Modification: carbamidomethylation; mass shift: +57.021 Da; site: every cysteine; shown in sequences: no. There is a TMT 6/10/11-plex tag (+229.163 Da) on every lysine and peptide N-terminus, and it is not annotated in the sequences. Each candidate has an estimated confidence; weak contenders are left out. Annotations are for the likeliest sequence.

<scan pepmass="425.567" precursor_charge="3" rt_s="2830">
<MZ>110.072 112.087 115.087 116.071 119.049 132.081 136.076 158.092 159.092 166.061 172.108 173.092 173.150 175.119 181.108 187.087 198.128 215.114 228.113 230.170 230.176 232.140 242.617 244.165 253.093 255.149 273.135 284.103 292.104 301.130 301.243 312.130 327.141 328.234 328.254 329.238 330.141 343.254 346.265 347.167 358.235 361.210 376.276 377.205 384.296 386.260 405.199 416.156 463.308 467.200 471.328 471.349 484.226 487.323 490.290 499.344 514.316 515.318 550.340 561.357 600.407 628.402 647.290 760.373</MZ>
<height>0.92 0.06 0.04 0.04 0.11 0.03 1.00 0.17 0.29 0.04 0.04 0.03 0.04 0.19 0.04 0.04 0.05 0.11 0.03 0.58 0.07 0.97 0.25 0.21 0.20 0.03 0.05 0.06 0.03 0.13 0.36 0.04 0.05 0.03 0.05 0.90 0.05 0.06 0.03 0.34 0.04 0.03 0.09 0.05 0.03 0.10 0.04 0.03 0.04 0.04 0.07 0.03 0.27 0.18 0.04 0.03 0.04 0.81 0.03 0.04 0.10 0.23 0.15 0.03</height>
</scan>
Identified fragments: 175.119 [y1], 232.140 [y2], 347.167 [y3], 484.226 [y4], 242.617 [y4++], 647.290 [y5], 760.373 [y6], 329.238 [b1], 515.318 [b2], 628.402 [b3], 158.092 [y1-NH3], 215.114 [y2-NH3], 330.141 [y3-NH3], 467.200 [y4-NH3], 301.243 [a1], 487.323 [a2], 600.407 [a3], 253.093 [internal HD], 273.135 [internal YH-CO], 301.130 [internal YH], 416.156 [internal YHD], 110.072 [immonium H], 112.087 [immonium R-NH3], 136.076 [immonium Y], 159.092 [immonium W], 230.170 [whole tag]
Hits: {"VWLYHDGR": "99%"}
PTMs: only the fixed ones | Chemical formula: C57[13C]4H88N15[15N]O14 | Bond coverage: 7 of 7 | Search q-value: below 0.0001 | Organism: Homo sapiens

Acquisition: Source species: Homo sapiens. Experimental condition: run type: fraction series; material: cells; fraction: 6. Peptides were generated by digestion with trypsin. Acquisition details: instrument Q Exactive HF, fragmentation HCD.